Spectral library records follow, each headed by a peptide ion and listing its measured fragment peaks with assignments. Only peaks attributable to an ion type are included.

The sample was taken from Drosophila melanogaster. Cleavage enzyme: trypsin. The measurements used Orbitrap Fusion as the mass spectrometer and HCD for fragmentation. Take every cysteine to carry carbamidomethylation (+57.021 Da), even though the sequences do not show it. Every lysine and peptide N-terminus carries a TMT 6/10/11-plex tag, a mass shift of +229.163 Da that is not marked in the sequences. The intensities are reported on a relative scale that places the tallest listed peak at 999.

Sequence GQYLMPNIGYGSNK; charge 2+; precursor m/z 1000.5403
(230.169, 999) <whole tag>
(691.396, 828) <b4>
(578.314, 819) <b3>
(822.440, 675) <b5>
(550.319, 348) <a3>
(1178.632, 330) <y9>
(854.459, 291) <y6>
(967.543, 286) <y7>
(376.275, 270) <y1>
(415.250, 239) <b2>
(490.318, 225) <y2>
(1033.537, 225) <b7>
(794.443, 217) <a5>
(797.434, 200) <y5>
(136.076, 171) <imm. Y>
Reliability: confident, 99%

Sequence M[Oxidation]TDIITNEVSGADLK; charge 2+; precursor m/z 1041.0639
(489.359, 999) <y2>
(230.170, 985) <whole tag>
(529.281, 819) <b3-CH4SO>
(1009.062, 672) <parent-CH4SO^2>
(819.482, 586) <y6>
(755.449, 441) <b5-CH4SO>
(642.365, 406) <b4-CH4SO>
(593.281, 401) <b3>
(1099.582, 373) <b8-CH4SO>
(376.276, 372) <y1>
(918.545, 333) <y7>
(1262.676, 274) <y10>
(1603.870, 273) <y13>
(1488.848, 192) <y12>
(1375.758, 148) <y11>
(732.448, 145) <y5>
Reliability: confident, 99%